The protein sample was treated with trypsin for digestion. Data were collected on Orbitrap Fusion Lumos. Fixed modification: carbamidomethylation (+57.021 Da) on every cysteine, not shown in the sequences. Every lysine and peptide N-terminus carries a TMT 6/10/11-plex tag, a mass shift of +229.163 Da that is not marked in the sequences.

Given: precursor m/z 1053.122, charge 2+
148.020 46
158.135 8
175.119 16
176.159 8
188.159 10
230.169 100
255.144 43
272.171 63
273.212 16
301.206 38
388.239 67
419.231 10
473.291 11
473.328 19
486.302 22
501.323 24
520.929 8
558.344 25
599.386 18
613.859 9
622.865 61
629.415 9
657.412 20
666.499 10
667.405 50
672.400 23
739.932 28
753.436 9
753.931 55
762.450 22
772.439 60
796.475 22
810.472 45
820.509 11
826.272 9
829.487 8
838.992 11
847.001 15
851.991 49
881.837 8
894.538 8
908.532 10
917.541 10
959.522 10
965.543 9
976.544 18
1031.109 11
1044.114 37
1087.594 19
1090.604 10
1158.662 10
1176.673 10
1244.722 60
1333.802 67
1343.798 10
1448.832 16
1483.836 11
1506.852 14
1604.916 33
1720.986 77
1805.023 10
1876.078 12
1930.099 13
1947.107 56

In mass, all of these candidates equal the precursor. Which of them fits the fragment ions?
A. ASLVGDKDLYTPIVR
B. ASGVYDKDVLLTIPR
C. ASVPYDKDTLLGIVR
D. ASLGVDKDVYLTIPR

It is D, ASLGVDKDVYLTIPR.

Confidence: high
Identified fragments: y1 = 175.119, y2 = 272.171, y4 = 486.302, y5 = 599.386, y6 = 762.450, y8 = 976.544, y9 = 1333.802, y9++ = 667.405, y10 = 1448.832, y12 = 1604.916, y14 = 1805.023, b1 = 301.206, b2 = 388.239, b3 = 501.323, b4 = 558.344, b5 = 657.412, b6 = 772.439, b8 = 1244.722, b8++ = 622.865, b9 = 1343.798, b9++ = 672.400, b10 = 1506.852, b10++ = 753.931, b11++ = 810.472, b12 = 1720.986, b13++ = 917.541, y2-NH3 = 255.144, y8-NH3 = 959.522, b8-H2O++ = 613.859, b12-H2O++ = 851.991, b13-H2O++ = 908.532, a1 = 273.212, a3 = 473.328, a5 = 629.415, precursor-H2O++ = 1044.114, int DK = 473.291, intact tag = 230.169